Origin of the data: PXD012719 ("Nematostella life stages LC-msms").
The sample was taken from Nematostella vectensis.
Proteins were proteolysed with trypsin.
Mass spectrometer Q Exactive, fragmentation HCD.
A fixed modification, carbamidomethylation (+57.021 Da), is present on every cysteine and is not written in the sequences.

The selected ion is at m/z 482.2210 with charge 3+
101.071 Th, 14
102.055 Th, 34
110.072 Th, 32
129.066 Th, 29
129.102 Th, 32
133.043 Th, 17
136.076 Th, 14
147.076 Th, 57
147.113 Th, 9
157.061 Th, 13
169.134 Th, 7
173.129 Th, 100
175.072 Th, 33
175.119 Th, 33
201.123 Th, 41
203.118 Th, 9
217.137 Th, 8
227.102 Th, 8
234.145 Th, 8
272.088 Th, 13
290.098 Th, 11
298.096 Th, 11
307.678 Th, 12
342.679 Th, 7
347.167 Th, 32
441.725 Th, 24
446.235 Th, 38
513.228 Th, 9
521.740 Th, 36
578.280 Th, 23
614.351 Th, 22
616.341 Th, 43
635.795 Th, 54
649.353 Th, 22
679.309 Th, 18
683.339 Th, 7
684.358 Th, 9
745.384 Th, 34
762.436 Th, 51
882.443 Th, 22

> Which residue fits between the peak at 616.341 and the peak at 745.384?
The gap amounts to 129.043; the matching residue is glutamate (E) at residue mass 129.043.

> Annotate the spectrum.
102.055 -> E immonium, 110.072 -> H immonium, 133.043 -> C(cam) immonium, 147.076 -> a2, 157.061 -> b2-H2O, 175.072 -> b2, 175.119 -> y1, 272.088 -> b3-H2O, 290.098 -> b3, 298.096 -> internal-CH, 347.167 -> y3, 441.725 -> y8++, 446.235 -> y4, 513.228 -> y9-NH3++, 521.740 -> y9++, 578.280 -> y10++, 616.341 -> y6, 635.795 -> y11++, 679.309 -> y12++, 745.384 -> y7, 882.443 -> y8

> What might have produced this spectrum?
SSDLCHEGIVGDR
ID confidence: confident

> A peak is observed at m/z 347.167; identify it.
The signal at m/z 347.167 corresponds to y3, namely the last 3 residues (GDR), charge 1+.

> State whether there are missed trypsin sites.
No missed cleavages.

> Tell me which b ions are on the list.
b2 and b3.

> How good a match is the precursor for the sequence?
Expected m/z 482.2210; deviation 0.0 ppm.